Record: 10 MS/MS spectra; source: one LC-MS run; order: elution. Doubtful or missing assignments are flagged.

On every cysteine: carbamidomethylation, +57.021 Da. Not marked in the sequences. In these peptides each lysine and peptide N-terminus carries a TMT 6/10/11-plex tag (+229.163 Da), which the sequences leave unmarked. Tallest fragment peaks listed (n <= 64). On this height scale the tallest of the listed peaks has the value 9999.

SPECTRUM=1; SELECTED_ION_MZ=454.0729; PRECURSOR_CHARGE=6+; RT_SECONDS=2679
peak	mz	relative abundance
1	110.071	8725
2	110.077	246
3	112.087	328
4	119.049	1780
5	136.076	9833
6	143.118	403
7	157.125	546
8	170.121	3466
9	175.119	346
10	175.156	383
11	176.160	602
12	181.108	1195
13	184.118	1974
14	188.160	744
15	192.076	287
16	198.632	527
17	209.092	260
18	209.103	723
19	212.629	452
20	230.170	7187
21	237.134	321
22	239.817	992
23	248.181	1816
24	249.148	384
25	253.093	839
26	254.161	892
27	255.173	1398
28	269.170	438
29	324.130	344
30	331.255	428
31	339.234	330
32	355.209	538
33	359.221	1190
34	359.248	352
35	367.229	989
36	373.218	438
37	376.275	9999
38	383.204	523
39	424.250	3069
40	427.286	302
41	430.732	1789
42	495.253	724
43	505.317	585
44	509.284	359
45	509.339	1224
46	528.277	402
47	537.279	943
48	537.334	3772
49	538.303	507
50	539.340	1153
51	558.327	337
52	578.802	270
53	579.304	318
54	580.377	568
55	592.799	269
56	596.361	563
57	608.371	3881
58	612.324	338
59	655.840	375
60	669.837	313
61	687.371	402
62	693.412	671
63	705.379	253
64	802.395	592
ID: HGLAHDEMKS[Phospho]PREPGYK
Confidence in the match: very high
Molecular formula: C108[13C]12H191N29[15N]3O35PS | Matched intensity: 75% | Residues the ladder does not order: M8-S10, P11-E13
Peak assignments: y1 = 376.28, y2 = 539.34, y3 = 596.36, y4 = 693.41, y7^2 = 538.30, b1 = 367.23, b1^2 = 184.12, b2 = 424.25, b2^2 = 212.63, b3 = 537.33, b3^2 = 269.17, b4 = 608.37, b5^2 = 373.22, b5^3 = 249.15, b6^2 = 430.73, b7^2 = 495.25, y1-NH3 = 359.25, a1 = 339.23, a3 = 509.34, a4 = 580.38, internal-AH-CO = 181.11, internal-AH = 209.10, internal-HD = 253.09, internal-PR = 254.16, internal-AHD = 324.13, internal-PRE = 383.20, internal-PREPG = 537.28, imm(H) = 110.07, imm(R-NH3) = 112.09, imm(Y) = 136.08, tag ion = 230.17

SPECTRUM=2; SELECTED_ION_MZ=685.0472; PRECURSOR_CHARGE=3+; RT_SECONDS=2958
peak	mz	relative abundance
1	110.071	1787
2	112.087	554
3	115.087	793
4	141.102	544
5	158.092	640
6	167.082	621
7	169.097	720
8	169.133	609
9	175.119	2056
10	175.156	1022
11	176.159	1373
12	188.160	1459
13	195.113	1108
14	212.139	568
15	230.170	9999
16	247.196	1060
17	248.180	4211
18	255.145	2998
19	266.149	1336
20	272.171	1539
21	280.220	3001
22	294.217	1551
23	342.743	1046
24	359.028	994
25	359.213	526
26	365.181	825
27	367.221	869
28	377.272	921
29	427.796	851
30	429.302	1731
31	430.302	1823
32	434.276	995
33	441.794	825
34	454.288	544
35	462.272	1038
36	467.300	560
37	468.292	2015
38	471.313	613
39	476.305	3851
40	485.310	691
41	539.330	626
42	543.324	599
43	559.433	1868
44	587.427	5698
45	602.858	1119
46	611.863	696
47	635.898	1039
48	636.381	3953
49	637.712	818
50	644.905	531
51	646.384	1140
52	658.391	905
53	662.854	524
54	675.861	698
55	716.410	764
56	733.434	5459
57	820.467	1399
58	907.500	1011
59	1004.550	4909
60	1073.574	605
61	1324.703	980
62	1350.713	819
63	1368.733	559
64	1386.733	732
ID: KPPTS[Phospho]PSSPPAPVPR
Confidence in the match: very high
Molecular formula: C84[13C]8H152N21[15N]2O27P | Matched intensity: 62% | Residues the ladder does not order: P3-T4, P12-V13
Peak assignments: y1 = 175.12, y2 = 272.17, y4 = 468.29, y5 = 539.33, y6 = 636.38, y7 = 733.43, y7^2 = 367.22, y8 = 820.47, y9 = 907.50, y10 = 1004.55, b1 = 587.43, b1^2 = 294.22, b2^2 = 342.74, b4^2 = 441.79, y1-NH3 = 158.09, y2-NH3 = 255.15, y7-NH3 = 716.41, y11-H3PO4 = 1073.57, y14-H3PO4 = 1368.73, b5-H3PO4^2 = 476.31, b8-H3PO4^2 = 611.86, a1 = 559.43, internal-PA-CO = 141.10, internal-PA = 169.10, internal-PP = 195.11, internal-PPA = 266.15, internal-PPAPV = 462.27, imm(R-NH3) = 112.09, tag ion = 230.17

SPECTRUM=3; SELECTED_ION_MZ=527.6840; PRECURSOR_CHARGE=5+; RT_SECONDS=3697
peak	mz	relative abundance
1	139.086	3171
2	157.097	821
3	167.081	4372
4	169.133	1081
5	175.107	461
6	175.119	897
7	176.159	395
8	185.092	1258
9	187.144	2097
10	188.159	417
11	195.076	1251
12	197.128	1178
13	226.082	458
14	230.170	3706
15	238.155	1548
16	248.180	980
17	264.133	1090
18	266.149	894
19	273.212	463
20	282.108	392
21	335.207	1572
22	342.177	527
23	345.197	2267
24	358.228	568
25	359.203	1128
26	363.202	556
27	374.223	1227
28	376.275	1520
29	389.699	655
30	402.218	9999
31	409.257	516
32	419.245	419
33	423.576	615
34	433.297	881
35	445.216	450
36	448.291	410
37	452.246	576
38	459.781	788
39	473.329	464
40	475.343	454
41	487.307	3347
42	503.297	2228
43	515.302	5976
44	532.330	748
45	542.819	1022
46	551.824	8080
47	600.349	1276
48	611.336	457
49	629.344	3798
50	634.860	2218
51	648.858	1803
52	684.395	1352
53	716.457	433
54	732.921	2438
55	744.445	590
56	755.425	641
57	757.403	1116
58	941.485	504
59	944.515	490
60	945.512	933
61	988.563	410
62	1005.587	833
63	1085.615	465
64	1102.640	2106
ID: DGLNQTTIPVS[Phospho]PPSTTKPSR
Confidence in the match: very high
Molecular formula: C105[13C]8H191N28[15N]2O39P | Matched intensity: 71% | Residues the ladder does not order: T6-S11, P18-S19
Peak assignments: y1 = 175.12, y3 = 359.20, y4 = 716.46, y5^2 = 409.26, y6^2 = 459.78, y7 = 1005.59, y7^2 = 503.30, y8 = 1102.64, y8^2 = 551.82, y9^2 = 600.35, b1 = 345.20, b2 = 402.22, b3 = 515.30, b4 = 629.34, b5 = 757.40, y3-NH3 = 342.18, y7-NH3 = 988.56, y8-NH3 = 1085.62, y8-H2O^2 = 542.82, y10-H3PO4^2 = 634.86, y11-H3PO4^2 = 684.40, y12-H3PO4^2 = 732.92, b4-H2O = 611.34, b7-H2O = 941.49, a2 = 374.22, a3 = 487.31, internal-PS-CO = 157.10, internal-PS-H2O = 167.08, internal-PV-CO = 169.13, internal-PS = 185.09, internal-PV = 197.13, internal-PSTTK = 744.45, tag ion = 230.17

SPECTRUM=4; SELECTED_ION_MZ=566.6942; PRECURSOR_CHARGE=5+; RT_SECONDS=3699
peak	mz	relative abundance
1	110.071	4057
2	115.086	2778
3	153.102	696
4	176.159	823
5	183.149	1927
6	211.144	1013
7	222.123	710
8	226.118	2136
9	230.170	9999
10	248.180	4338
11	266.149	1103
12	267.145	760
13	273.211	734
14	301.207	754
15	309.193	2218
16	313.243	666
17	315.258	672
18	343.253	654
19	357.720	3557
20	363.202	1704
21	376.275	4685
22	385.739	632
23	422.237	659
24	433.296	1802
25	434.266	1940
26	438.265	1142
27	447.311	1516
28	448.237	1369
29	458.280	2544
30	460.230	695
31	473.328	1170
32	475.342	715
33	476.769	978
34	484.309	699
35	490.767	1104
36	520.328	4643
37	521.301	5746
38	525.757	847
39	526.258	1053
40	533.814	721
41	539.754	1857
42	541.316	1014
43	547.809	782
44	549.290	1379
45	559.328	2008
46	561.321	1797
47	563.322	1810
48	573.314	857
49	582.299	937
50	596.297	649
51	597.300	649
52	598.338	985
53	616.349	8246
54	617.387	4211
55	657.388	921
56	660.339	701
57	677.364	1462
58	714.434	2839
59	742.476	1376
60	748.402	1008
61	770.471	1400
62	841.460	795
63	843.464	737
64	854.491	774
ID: LDTGPQS[Phospho]LSGKST[Phospho]PQPPSGK
Confidence in the match: very low
Other contenders: LDTGPQSLSGKS[Phospho]T[Phospho]PQPPSGK (very low); LDTGPQSLS[Phospho]GKST[Phospho]PQPPSGK (very low); LDTGPQS[Phospho]LS[Phospho]GKSTPQPPSGK (very low)
Peak assignments (first sequence): y1 = 376.28, y2 = 433.30, y3 = 520.33, y4^2 = 309.19, y5 = 714.43, y5^2 = 357.72, b1 = 343.25, b2 = 458.28, b3 = 559.33, b4 = 616.35, b6 = 841.46, b3-H2O = 541.32, b4-H2O = 598.34, a1 = 315.26, tag ion = 230.17

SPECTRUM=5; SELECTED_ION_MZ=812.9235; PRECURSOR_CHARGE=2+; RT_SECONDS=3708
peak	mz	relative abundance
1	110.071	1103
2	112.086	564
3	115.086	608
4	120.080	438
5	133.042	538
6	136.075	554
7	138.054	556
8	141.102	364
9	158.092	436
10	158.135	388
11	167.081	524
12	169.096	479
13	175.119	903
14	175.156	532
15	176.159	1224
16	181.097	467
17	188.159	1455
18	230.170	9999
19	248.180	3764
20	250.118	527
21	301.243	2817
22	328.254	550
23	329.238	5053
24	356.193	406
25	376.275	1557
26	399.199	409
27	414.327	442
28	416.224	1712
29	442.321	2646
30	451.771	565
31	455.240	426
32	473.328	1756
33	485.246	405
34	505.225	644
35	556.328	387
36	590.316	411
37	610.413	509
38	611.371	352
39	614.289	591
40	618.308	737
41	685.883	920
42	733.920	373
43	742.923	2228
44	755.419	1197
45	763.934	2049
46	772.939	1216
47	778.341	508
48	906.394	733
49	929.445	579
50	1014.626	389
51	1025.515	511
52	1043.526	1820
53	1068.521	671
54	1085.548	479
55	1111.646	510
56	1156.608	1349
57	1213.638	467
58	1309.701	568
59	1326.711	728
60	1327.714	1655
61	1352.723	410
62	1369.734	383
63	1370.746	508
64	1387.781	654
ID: VLPAFRES[Phospho]PSGR
Confidence in the match: very high
Molecular formula: C66[13C]4H115N19[15N]O22P | Matched intensity: 44% | Residues the ladder does not order: P3-A4, F5-S8, P9-G11
Peak assignments: y1 = 175.12, y4 = 416.22, b1 = 329.24, b2 = 442.32, b4 = 610.41, y1-NH3 = 158.09, y4-NH3 = 399.20, y5-H3PO4 = 485.25, y6-H3PO4 = 614.29, y10-H3PO4 = 1085.55, b8-H3PO4 = 1111.65, b8-H3PO4^2 = 556.33, a1 = 301.24, a2 = 414.33, prec-H3PO4^2 = 763.93, imm(R-NH3) = 112.09, imm(F) = 120.08, tag ion = 230.17

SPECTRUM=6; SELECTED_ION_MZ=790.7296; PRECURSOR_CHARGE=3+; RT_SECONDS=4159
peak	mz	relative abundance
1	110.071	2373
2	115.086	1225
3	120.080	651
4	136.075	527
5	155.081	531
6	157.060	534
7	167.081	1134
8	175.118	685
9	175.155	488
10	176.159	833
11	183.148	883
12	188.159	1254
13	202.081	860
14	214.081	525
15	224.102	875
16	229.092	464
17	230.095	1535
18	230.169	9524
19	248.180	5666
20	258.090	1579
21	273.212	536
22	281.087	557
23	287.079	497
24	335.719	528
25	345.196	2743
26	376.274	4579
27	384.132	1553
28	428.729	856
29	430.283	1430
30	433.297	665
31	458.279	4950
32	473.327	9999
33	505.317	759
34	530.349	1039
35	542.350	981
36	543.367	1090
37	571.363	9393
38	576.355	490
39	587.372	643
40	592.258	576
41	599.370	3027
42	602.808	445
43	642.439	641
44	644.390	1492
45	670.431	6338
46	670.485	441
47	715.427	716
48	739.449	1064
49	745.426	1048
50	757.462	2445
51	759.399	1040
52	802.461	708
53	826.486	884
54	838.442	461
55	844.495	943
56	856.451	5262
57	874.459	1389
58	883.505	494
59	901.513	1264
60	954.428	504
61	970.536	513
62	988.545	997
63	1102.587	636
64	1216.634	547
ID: DLLVSSGSNNSLPCGS[Phospho]PK
Confidence in the match: very high
Molecular formula: C91[13C]8H167N24[15N]2O36PS | Matched intensity: 70% | Residues the ladder does not order: S11-L12, P13-S16
Peak assignments: y1 = 376.27, y2 = 473.33, y6 = 954.43, b1 = 345.20, b2 = 458.28, b3 = 571.36, b4 = 670.43, b5 = 757.46, b6 = 844.50, b7 = 901.51, b8 = 988.55, b9 = 1102.59, b10 = 1216.63, y3-H3PO4 = 542.35, y4-H3PO4 = 599.37, y5-H3PO4 = 759.40, y6-H3PO4 = 856.45, y6-H3PO4^2 = 428.73, b5-H2O = 739.45, b6-H2O = 826.49, b7-H2O = 883.51, b8-H2O = 970.54, a2 = 430.28, a3 = 543.37, a4 = 642.44, internal-SN = 202.08, internal-NN = 229.09, internal-PC-CO = 230.10, internal-PC = 258.09, tag ion = 230.17

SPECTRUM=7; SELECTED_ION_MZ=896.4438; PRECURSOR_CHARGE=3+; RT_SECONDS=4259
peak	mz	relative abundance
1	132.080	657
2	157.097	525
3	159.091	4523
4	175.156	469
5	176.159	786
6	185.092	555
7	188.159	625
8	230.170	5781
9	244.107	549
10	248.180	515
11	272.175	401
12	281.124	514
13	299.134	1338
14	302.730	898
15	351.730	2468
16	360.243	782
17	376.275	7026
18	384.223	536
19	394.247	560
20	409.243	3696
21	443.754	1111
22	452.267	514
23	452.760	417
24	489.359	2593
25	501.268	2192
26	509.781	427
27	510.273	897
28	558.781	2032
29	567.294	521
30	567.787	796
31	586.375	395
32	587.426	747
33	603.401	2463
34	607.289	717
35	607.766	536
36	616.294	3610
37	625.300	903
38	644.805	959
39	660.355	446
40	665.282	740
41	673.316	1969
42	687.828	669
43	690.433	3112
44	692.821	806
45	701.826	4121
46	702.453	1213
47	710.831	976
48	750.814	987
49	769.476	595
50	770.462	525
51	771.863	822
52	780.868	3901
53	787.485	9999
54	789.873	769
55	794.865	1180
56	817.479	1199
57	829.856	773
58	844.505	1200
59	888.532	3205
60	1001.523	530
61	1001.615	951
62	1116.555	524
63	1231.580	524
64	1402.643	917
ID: KDDS[Phospho]DDDGGGWITPSNIK
Confidence in the match: very high
Molecular formula: C104[13C]12H183N25[15N]3O42P | Matched intensity: 78% | Residues the ladder does not order: S4-D6
Peak assignments: y1 = 376.28, y2 = 489.36, y3 = 603.40, y4 = 690.43, y5 = 787.49, y5^2 = 394.25, y6 = 888.53, y7 = 1001.62, b1 = 587.43, b2 = 702.45, b2^2 = 351.73, b3 = 817.48, b3^2 = 409.24, b6^2 = 607.77, b7^2 = 665.28, b10^2 = 750.81, y3-NH3 = 586.38, y5-H2O = 769.48, y5-NH3 = 770.46, b4-H3PO4^2 = 443.75, b5-H3PO4 = 1001.52, b5-H3PO4^2 = 501.27, b6-H3PO4 = 1116.56, b6-H3PO4^2 = 558.78, b7-H3PO4 = 1231.58, b7-H3PO4^2 = 616.29, b8-H3PO4^2 = 644.81, b9-H3PO4^2 = 673.32, b10-H3PO4 = 1402.64, b10-H3PO4^2 = 701.83, b11-H3PO4^2 = 794.87, internal-PS-CO = 157.10, internal-PS = 185.09, internal-GW = 244.11, internal-PSN-H2O = 281.12, internal-PSN = 299.13, imm(W) = 159.09, tag ion = 230.17

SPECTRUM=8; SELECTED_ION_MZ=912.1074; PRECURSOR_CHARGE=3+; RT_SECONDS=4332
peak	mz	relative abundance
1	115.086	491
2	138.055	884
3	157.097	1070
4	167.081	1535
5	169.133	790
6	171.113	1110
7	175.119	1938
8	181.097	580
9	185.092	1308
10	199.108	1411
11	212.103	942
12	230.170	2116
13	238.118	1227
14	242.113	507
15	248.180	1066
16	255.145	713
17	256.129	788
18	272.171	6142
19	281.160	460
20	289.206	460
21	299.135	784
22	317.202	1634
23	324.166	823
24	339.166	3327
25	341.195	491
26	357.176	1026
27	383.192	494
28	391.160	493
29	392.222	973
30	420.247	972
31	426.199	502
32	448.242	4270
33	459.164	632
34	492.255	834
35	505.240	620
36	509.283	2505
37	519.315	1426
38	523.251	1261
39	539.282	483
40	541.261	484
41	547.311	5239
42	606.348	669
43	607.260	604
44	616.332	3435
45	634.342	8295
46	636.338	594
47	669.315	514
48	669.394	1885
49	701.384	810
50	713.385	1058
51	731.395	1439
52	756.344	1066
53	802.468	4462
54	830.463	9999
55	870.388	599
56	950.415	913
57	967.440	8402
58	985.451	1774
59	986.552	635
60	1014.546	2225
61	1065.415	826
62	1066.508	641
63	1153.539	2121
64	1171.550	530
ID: SMVSPVPSPTGTISVPNSCPAS[Phospho]PR
Confidence in the match: very high
Molecular formula: C110[13C]4H190N30[15N]O40PS2 | Matched intensity: 82% | Residues the ladder does not order: P7-S8, P9-V15, P16-C19, P20-S22
Peak assignments: y1 = 175.12, y2 = 272.17, y5 = 607.26, y9 = 1065.42, b1 = 317.20, b2 = 448.24, b3 = 547.31, b4 = 634.34, b5 = 731.40, b6 = 830.46, b8 = 1014.55, y2-NH3 = 255.15, y3-H3PO4 = 341.20, y5-H3PO4 = 509.28, y6-H3PO4 = 669.32, y7-H3PO4 = 756.34, y8-H3PO4 = 870.39, y9-H3PO4 = 967.44, y10-H3PO4 = 1066.51, y11-H3PO4 = 1153.54, b4-H2O = 616.33, b5-H2O = 713.39, a1 = 289.21, a2 = 420.25, a3 = 519.32, a4 = 606.35, a6 = 802.47, a8 = 986.55, internal-SP-CO = 157.10, internal-SP-H2O = 167.08, internal-PT-CO = 171.11, internal-PT-H2O = 181.10, internal-SP = 185.09, internal-PT = 199.11, internal-PN = 212.10, internal-PTG-H2O = 238.12, internal-PTG = 256.13, internal-PNS = 299.14, internal-PTGT = 357.18, internal-PSPT = 383.19, internal-PNSC = 459.16, internal-PSPTGT = 541.26, tag ion = 230.17

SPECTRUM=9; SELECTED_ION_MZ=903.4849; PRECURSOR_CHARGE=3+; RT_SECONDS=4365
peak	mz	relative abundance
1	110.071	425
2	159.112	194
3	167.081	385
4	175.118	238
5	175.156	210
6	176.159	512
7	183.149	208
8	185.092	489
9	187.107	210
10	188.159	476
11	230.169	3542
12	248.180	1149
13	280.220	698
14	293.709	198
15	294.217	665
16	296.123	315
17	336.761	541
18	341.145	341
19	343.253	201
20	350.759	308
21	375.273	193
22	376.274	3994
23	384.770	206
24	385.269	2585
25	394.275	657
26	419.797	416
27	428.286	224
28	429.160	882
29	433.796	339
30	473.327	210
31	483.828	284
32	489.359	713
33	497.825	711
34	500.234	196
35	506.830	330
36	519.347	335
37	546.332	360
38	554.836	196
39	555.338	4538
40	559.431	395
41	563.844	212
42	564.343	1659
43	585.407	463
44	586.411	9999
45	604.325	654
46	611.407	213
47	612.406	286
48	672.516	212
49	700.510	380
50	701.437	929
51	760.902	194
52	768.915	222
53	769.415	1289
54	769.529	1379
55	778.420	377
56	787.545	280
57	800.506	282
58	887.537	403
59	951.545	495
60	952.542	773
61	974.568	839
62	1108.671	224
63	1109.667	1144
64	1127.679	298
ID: KLS[Phospho]PQDPSEDVSSVDPLK
Confidence in the match: high
Molecular formula: C107[13C]12H198N24[15N]3O41P | Matched intensity: 73% | Residues the ladder does not order: S3-D6, P7-V11
Peak assignments: y1 = 376.27, y2 = 489.36, y3 = 586.41, y3^2 = 293.71, y4 = 701.44, y5 = 800.51, y6 = 887.54, y7 = 974.57, b1^2 = 294.22, b2 = 700.51, b2^2 = 350.76, b6^2 = 604.33, b3-H3PO4 = 769.53, b3-H3PO4^2 = 385.27, b4-H3PO4^2 = 433.80, b5-H3PO4^2 = 497.83, b6-H3PO4 = 1109.67, b6-H3PO4^2 = 555.34, b10-H3PO4^2 = 769.42, a1 = 559.43, a2 = 672.52, internal-VS-CO = 159.11, internal-PS-H2O = 167.08, internal-PS = 185.09, internal-VS = 187.11, internal-PQD = 341.15, internal-DPSE = 429.16, tag ion = 230.17

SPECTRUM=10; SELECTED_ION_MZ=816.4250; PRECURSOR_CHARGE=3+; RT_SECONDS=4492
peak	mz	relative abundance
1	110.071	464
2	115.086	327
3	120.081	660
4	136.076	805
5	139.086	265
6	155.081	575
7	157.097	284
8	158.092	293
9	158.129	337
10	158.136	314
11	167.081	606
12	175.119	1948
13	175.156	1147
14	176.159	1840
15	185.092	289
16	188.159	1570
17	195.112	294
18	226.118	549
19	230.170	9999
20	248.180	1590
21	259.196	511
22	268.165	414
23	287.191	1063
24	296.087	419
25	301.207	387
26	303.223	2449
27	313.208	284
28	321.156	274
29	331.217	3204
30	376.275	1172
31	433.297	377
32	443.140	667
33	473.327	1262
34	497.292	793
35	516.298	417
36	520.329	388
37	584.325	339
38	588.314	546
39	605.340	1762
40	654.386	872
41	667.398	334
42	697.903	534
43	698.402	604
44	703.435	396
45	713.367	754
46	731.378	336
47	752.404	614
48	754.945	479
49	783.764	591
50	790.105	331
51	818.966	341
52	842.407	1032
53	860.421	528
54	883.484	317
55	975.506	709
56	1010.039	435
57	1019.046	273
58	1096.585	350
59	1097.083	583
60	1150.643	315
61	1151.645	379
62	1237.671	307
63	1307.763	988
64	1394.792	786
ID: TPS[Phospho]SEEISPTKFPGLYR
Confidence in the match: moderate
Other contenders: TPSS[Phospho]EEISPTKFPGLYR (very low)
Peak assignments (first sequence): y1 = 175.12, y5 = 605.34, y6 = 752.40, y9 = 1307.76, y9^2 = 654.39, y10 = 1394.79, y10^2 = 697.90, y12^2 = 818.97, y13^2 = 883.48, b1 = 331.22, y1-NH3 = 158.09, y2-NH3 = 321.16, y5-NH3 = 588.31, y16-H3PO4^2 = 1010.04, b3-H3PO4 = 497.29, b4-H3PO4 = 584.33, b5-H3PO4 = 713.37, b6-H3PO4 = 842.41, a1 = 303.22, prec-H3PO4^3 = 783.76, internal-PGL = 268.17, internal-PTKF = 703.44, imm(F) = 120.08, imm(Y) = 136.08, tag ion = 230.17, y10^2 13C = 698.40

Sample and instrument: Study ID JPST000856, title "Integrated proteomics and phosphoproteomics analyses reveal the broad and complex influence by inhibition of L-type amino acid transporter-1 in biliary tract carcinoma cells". In terms of species, the sample is from Homo sapiens. Conditions of this sample: strain: KKU-213; material: biliary tract cancer cells; extract: IMAC phosphopeptide enrichment. The protease here was trypsin. Instrument of acquisition: Q Exactive.